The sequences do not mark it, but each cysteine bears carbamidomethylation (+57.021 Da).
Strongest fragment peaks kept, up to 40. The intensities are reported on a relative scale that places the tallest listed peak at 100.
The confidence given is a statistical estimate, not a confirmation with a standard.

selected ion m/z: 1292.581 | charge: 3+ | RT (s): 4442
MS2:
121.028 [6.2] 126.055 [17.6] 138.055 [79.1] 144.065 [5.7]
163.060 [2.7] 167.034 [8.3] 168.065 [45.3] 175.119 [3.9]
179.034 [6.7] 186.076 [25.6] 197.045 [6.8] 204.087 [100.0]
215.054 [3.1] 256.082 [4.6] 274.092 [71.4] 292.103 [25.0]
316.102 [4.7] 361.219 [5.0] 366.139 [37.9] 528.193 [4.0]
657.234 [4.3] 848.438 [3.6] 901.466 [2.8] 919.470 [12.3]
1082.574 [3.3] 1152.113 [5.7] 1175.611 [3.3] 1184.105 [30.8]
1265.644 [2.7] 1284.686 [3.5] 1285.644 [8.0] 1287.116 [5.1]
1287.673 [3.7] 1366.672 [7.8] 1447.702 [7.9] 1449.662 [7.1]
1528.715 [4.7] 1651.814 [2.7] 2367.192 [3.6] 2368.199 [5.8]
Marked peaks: 175.119 (y1), 361.219 (y3), 848.438 (b7), 919.470 (b8), 1287.673 (b12), 901.466 (b8-H2O), 138.055 (HexNAc fragment), 144.065 (HexNAc fragment), 168.065 (HexNAc-2H2O), 186.076 (HexNAc-H2O), 204.087 (HexNAc), 274.092 (NeuAc-H2O), 292.103 (NeuAc), 366.139 (HexHexNAc), 528.193 (Hex2HexNAc), 657.234 (HexHexNAcNeuAc), 1082.574 (Y0++), 1184.105 (Y1++), 1285.644 (Y2++), 1366.672 (Y3++), 1447.702 (Y4++), 1528.715 (Y5++), 2367.192 (Y1), 2368.199 (Y1 isotope)
Top candidate: KTLSWTMAPSALGVM(+15.99)N(+1710.60)VSVR isolated at M+1
Certainty: 90%
Other candidates: none found
PTMs: oxidation on M15 and an N-glycan of composition HexNAc3Hex5NeuAc1 on N16
Theoretical neutral mass: 3873.7157 Da
Bond coverage: 5 of 19
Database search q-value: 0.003
Residues whose order the peaks leave open: K1-M7, P9-L12, G13-V17, S18-V19

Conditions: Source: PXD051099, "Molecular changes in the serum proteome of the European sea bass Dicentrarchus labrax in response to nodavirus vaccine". The sample analysed here came from Dicentrarchus labrax. Conditions of this sample: material: blood serum. The protease used was trypsin. Spectrometer: Orbitrap Exploris 480.